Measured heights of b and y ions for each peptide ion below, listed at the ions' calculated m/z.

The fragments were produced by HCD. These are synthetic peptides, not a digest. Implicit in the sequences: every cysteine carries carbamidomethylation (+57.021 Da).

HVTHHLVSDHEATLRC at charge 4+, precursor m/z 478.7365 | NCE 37
#1 179.048 : 13 y1
#2 237.135 : 41 b2
#3 306.654 : 39 b5++
#4 335.150 : 17 y2
#5 338.182 : 19 b3
#6 363.196 : 24 b6++
#7 388.528 : 8 b10+++
#8 412.730 : 10 b7++
#9 431.543 : 4 b11+++
#10 443.714 : 21 y7++
#11 448.234 : 23 y3
#12 455.222 : 3 b12+++
#13 456.246 : 3 b8++
#14 475.241 : 32 b4
#15 479.902 : 4 y12+++
#16 501.227 : 6 y8++
#17 513.759 : 40 b9++
#18 525.588 : 2 y13+++
#19 544.743 : 16 y9++
#20 549.281 : 53 y4
#21 559.271 : 3 y14+++
#22 582.289 : 4 b10++
#23 592.293 : 2 y15+++
#24 594.277 : 13 y10++
#25 612.300 : 12 b5
#26 620.318 : 100 y5
#27 650.819 : 9 y11++
#28 719.349 : 5 y12++
#29 725.384 : 3 b6
#30 749.361 : 50 y6
#31 824.453 : 2 b7
#32 886.420 : 12 y7
#33 1001.447 : 4 y8
#34 1026.512 : 5 b9
#35 1088.479 : 10 y9
#36 1187.547 : 2 y10
#37 1300.631 : 2 y11

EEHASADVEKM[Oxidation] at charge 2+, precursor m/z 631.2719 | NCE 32
#1 166.053 : 100 y1
#2 294.148 : 87 y2
#3 396.151 : 89 b3
#4 467.188 : 29 b4
#5 502.229 : 94 y9++
#6 522.259 : 35 y4
#7 566.751 : 26 y10++
#8 625.258 : 34 b6
#9 740.285 : 64 b7
#10 795.355 : 53 y7
#11 839.353 : 56 b8
#12 866.392 : 41 y8
#13 968.396 : 67 b9

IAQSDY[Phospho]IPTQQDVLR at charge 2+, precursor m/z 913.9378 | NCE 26
#1 175.119 : 3 y1
#2 185.128 : 3 b2
#3 288.203 : 3 y2
#4 313.187 : 8 b3
#5 387.271 : 2 y3
#6 400.219 : 3 b4
#7 478.762 : 1 y8++
#8 502.298 : 3 y4
#9 515.246 : 3 b5
#10 630.357 : 5 y5
#11 758.276 : 16 b6
#12 758.416 : 3 y6
#13 821.877 : 8 y13++
#14 857.396 : 3 y14++
#15 859.463 : 3 y7
#16 871.360 : 19 b7
#17 956.516 : 100 y8
#18 1069.600 : 13 y9
#19 1312.630 : 7 y10
#20 1427.657 : 7 y11
#21 1514.689 : 14 y12

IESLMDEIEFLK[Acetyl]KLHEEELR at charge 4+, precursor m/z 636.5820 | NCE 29
#1 175.119 : 6 y1
#2 243.134 : 100 b2
#3 288.203 : 25 y2
#4 330.166 : 25 b3
#5 406.698 : 7 y6++
#6 417.246 : 4 y3
#7 443.250 : 2 b4
#8 463.241 : 3 y7++
#9 495.280 : 9 y11+++
#10 527.288 : 11 y8++
#11 538.295 : 5 y12+++
#12 546.288 : 9 y4
#13 574.291 : 2 b5
#14 575.989 : 9 y13+++
#15 612.341 : 31 y9++
#16 619.004 : 8 y14+++
#17 657.346 : 22 y15+++
#18 668.883 : 32 y10++
#19 675.331 : 15 y5
#20 689.317 : 6 b6
#21 701.026 : 69 y16+++
#22 738.721 : 23 y17+++
#23 742.417 : 64 y11++
#24 767.731 : 96 y18+++
#25 806.938 : 100 y12++
#26 810.746 : 18 y19+++
#27 812.390 : 21 y6
#28 818.360 : 10 b7
#29 863.480 : 46 y13++
#30 925.474 : 13 y7
#31 928.002 : 36 y14++
#32 931.444 : 1 b8
#33 985.515 : 99 y15++
#34 1051.035 : 91 y16++
#35 1053.569 : 9 y8
#36 1060.487 : 1 b9
#37 1107.577 : 8 y17++
#38 1151.093 : 1 y18++
#39 1223.674 : 5 y9
#40 1336.758 : 2 y10

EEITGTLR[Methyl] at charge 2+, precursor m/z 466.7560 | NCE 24
#1 189.135 : 6 y1
#2 259.092 : 29 b2
#3 281.171 : 8 y5++
#4 302.219 : 6 y2
#5 337.713 : 11 y6++
#6 372.177 : 5 b3
#7 403.266 : 8 y3
#8 460.288 : 68 y4
#9 561.336 : 100 y5
#10 674.420 : 39 y6

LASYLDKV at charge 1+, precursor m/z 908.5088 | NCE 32
#1 185.128 : 50 b2
#2 246.181 : 86 y2
#3 272.160 : 100 b3
#4 361.208 : 80 y3
#5 435.224 : 84 b4
#6 474.292 : 62 y4
#7 548.308 : 34 b5
#8 637.356 : 42 y5
#9 663.335 : 40 b6
#10 724.388 : 51 y6
#11 791.430 : 23 b7
#12 795.425 : 20 y7

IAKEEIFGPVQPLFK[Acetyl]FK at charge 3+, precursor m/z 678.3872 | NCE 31
#1 147.113 : 3 y1
#2 294.181 : 11 y2
#3 411.250 : 15 y6++
#4 442.266 : 3 b4
#5 464.287 : 9 y3
#6 493.271 : 3 b9++
#7 571.309 : 7 b5
#8 573.340 : 3 y9++
#9 611.355 : 20 y4
#10 675.384 : 6 y11++
#11 684.393 : 9 b6
#12 724.439 : 9 y5
#13 821.492 : 100 y6
#14 831.461 : 9 b7
#15 888.483 : 31 b8
#16 949.551 : 8 y7
#17 1048.619 : 7 y8
#18 1084.604 : 9 b10
#19 1212.662 : 2 b11

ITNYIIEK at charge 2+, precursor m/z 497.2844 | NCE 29
#1 147.113 : 64 y1
#2 215.139 : 80 b2
#3 276.155 : 5 y2
#4 389.239 : 21 y3
#5 492.245 : 5 b4
#6 502.324 : 16 y4
#7 605.329 : 6 b5
#8 665.387 : 21 y5
#9 779.430 : 73 y6
#10 880.477 : 100 y7

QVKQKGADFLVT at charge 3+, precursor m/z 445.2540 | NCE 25
#1 120.066 : 100 y1
#2 219.134 : 11 y2
#3 228.134 : 10 b2
#4 428.238 : 3 b8++
#5 501.772 : 24 b9++
#6 558.314 : 50 b10++
#7 607.848 : 17 b11++
#8 612.383 : 1 b5
#9 740.441 : 2 b7
#10 855.468 : 2 b8
#11 1115.621 : 2 b10

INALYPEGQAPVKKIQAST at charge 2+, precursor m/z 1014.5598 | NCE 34
#1 207.098 : 1 y2
#2 228.134 : 34 b2
#3 299.171 : 100 b3
#4 406.193 : 2 y4
#5 412.255 : 12 b4
#6 575.319 : 3 b5
#7 614.356 : 1 y12++
#8 647.372 : 4 y6
#9 727.404 : 9 y14++
#10 775.467 : 6 y7
#11 808.936 : 3 y15++
#12 971.588 : 11 y9
#13 1042.625 : 4 y10
#14 1227.706 : 4 y12
#15 1356.748 : 2 y13
#16 1453.801 : 27 y14
#17 1616.864 : 5 y15

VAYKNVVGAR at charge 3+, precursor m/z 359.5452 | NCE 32
#1 171.113 : 14 b2
#2 175.119 : 35 y1
#3 246.156 : 4 y2
#4 303.178 : 95 y3
#5 334.176 : 2 b3
#6 372.230 : 15 y7++
#7 402.246 : 52 y4
#8 453.761 : 4 y8++
#9 462.271 : 4 b4
#10 489.280 : 2 y9++
#11 501.314 : 31 y5
#12 576.314 : 20 b5
#13 615.357 : 100 y6
#14 675.382 : 9 b6
#15 743.452 : 29 y7